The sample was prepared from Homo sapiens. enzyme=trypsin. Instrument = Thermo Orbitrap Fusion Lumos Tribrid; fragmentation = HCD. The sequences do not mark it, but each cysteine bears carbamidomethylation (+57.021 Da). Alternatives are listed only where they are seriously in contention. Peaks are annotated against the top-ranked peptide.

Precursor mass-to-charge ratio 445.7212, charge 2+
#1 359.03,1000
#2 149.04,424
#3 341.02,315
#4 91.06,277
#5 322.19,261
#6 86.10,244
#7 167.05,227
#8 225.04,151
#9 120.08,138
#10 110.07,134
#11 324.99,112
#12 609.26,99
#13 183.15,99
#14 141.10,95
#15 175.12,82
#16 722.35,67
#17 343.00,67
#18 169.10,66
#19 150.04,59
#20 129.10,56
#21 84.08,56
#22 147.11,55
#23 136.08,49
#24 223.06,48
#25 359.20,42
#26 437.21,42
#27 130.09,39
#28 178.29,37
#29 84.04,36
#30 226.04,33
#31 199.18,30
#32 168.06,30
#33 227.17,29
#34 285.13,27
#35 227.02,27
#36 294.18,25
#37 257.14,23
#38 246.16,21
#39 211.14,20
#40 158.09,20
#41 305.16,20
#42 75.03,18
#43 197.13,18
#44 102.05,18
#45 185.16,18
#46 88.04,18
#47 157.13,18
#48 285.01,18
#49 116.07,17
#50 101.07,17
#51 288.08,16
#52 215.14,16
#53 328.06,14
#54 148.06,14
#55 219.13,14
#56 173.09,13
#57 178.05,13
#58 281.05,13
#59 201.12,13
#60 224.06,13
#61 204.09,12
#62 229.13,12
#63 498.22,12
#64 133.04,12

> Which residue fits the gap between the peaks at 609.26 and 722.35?
Measured gap 113.09 versus residue mass 113.08: a match to leucine or isoleucine (L/I).

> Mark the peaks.
175.12 → y1 +R
322.19 → y2 +F
437.21 → y3 +D
609.26 → y5 +GD
722.35 → y6 +L
169.10 → b2 +AP
158.09 → y1-NH3
305.16 → y2-NH3
141.10 → a2
288.08 → int. GDD
86.10 → L/I immonium
88.04 → D immonium
120.08 → F immonium

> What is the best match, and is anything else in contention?
APLGDDFR [98%]

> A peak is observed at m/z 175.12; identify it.
Ion: y1. m/z: 175.12. Corresponds to the last residue (R), charge 1+.

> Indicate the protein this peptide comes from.
Alpha-mannosidase 2 (MAN2A1, Q16706), residues 421 to 428.

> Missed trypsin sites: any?
It has none.